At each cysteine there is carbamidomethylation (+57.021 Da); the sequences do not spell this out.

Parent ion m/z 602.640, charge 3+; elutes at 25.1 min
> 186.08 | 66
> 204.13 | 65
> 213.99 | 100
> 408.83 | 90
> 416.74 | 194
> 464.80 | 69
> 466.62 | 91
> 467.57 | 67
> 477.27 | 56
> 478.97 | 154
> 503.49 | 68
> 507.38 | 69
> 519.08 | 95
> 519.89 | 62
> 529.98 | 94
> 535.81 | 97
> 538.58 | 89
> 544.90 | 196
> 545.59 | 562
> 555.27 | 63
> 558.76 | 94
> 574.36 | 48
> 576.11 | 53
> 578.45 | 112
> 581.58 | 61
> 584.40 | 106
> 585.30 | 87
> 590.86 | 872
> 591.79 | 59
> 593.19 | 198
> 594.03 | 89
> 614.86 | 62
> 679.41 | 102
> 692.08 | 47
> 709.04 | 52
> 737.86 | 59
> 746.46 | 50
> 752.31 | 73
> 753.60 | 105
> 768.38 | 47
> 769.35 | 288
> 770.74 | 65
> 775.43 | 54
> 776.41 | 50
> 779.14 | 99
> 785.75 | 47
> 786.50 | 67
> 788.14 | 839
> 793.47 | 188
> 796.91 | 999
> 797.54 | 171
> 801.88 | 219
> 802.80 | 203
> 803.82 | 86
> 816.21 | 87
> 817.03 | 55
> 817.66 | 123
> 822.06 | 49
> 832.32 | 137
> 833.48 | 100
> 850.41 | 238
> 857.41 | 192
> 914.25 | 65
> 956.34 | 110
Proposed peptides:
- NVTDKLDAVGNTTAAMGK - 0.99
Molecular formula: C74H128N22O28S
Share of listed intensity explained: 43%
Cleavages seen: 10 of 17
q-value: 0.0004
Protein match: Putative K(+)-stimulated pyrophosphate-energized sodium pump (hppA1, A0A136WHB2)
Protein's organism: Anaerotignum neopropionicum
Measured neutral mass: 1804.898 Da
Labelled peaks:
204.13,y2
213.99,b2
477.27,y5
478.97,b9^2
507.38,b10^2
578.45,y6
614.86,b12^2
679.41,y7
746.46,y15^2
768.38,b7-H2O
769.35,b7-NH3
775.43,y8-H2O
786.50,b7
788.14,y16-H2O^2
793.47,y8
796.91,y16^2
801.88,b16^2
850.41,y9
857.41,b8
956.34,b9

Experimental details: The study covers Acetobacterium wieringae and Anaerotignum neopropionicum DSM 3847. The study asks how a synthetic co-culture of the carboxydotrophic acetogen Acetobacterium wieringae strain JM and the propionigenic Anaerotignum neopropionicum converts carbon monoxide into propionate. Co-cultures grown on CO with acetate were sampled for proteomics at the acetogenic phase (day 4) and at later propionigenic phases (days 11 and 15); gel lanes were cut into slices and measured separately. Sample details: strain: Acetobacterium wieringae strain JM + Anaerotignum neopropionicum DSM 3847; material: cell pellet; treatment: carbon monoxide with 20 mM acetate; medium: basal medium with 1 mM formate, 0.1 g/L yeast extract, 20 mM acetate, CO/N2/CO2 (50:30:20) headspace; time: day 15; extract: SDS lysate, in-gel trypsin digest; fraction: gel slice 1. Digestion of the proteins employed trypsin. MS2 spectra: CID, acquired on LTQ Orbitrap. MS2 resolution: low (0.5 m/z tolerance).